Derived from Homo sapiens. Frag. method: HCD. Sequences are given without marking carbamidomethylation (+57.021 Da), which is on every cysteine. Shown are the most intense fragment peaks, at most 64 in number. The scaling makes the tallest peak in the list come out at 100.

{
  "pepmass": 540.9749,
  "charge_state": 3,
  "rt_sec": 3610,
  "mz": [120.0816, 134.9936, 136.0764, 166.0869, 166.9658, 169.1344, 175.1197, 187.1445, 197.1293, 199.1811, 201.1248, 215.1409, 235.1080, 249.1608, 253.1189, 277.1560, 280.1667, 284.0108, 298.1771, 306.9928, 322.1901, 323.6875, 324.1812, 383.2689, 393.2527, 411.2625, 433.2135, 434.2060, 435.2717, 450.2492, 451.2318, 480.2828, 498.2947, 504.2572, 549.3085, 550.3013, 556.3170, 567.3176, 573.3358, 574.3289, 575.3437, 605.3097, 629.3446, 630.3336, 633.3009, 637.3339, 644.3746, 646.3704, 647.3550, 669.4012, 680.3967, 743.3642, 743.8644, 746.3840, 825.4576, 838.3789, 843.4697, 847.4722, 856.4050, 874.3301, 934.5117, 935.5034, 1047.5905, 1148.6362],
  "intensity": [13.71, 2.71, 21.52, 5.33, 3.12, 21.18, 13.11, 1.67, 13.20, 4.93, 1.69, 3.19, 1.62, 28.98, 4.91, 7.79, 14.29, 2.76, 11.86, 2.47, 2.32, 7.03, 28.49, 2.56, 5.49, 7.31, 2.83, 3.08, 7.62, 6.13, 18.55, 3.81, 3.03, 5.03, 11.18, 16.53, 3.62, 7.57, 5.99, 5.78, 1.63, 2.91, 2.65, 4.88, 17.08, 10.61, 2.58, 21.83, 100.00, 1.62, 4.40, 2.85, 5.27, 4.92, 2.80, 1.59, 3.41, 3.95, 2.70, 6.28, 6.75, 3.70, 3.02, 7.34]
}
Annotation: 175.1197 = y1 +R; 451.2318 = y3 +FQ[+0.9840]; 550.3013 = y4 +V; 647.3550 = y5 +P; 324.1812 = y5^2; 847.4722 = y7 +SI; 934.5117 = y8 +S; 1047.5905 = y9 +L; 1148.6362 = y10 +T; 277.1560 = b2 +YL; 574.3289 = b5 +PVT; 434.2060 = y3-NH3; 630.3336 = y5-NH3; 556.3170 = b5-H2O; 669.4012 = b6-H2O; 843.4697 = b8-H2O; 249.1608 = a2; 169.1344 = int PV-CO; 187.1445 = int TL-CO; 197.1293 = int PV; 201.1248 = int VT; 215.1409 = int TL; 280.1667 = int PVT-H2O; 298.1771 = int PVT; 411.2625 = int LPVT; 498.2947 = int PVTLS; 120.0816 = F immonium; 136.0764 = Y immonium
Putative IDs:
#1 YLPVTLSSIPVFQ[+0.9840]R (firm)
PTMs: deamidation on Q13 | Calculated monoisotopic mass: 1619.8923 Da | Precursor mass error: +6.5 ppm | Explained intensity: 66% | Bonds covered: 9 of 13 | Precursor neutral mass: 1619.903 Da